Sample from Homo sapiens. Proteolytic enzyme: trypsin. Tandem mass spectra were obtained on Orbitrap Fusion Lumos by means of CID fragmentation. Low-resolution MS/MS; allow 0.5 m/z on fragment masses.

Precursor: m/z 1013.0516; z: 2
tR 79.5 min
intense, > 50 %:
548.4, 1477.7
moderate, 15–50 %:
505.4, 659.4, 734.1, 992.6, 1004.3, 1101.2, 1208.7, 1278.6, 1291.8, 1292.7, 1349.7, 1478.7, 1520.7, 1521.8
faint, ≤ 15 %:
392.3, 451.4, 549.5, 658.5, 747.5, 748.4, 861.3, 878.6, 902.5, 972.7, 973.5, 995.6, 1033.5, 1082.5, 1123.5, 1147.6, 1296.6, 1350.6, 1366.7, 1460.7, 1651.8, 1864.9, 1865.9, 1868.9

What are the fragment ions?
[(392.3, "b(1)"), (451.4, "y(1)"), (505.4, "b(2)"), (548.4, "y(2)"), (549.5, "y(2) M+1"), (658.5, "y(3)-H2O"), (659.4, "y(3)-NH3"), (747.5, "y(4)"), (878.6, "y(5)"), (902.5, "b(5)"), (992.6, "y(6)"), (1004.3, "precursor-H2O(2+)"), (1033.5, "b(6)"), (1123.5, "y(7)"), (1147.6, "b(7)"), (1278.6, "b(8)"), (1349.7, "b(9)"), (1350.6, "b(9) M+1"), (1460.7, "b(10)-NH3"), (1477.7, "b(10)"), (1478.7, "b(10) M+1"), (1520.7, "y(10)"), (1521.8, "y(10) M+1")]

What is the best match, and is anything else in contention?
(tmtpro)-SLPNWMNMAQPK(tmtpro), probability 99%

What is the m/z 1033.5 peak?
The signal at m/z 1033.5 corresponds to b(6), namely the first 6 residues (SLPNWM), charge 1+.

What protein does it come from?
Exocyst complex component 4 (EXOC4, Q96A65), residues 651 to 662.

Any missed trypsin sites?
Zero.

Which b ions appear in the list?
b1, b2, b5, b6, b7, b8, b9 and b10.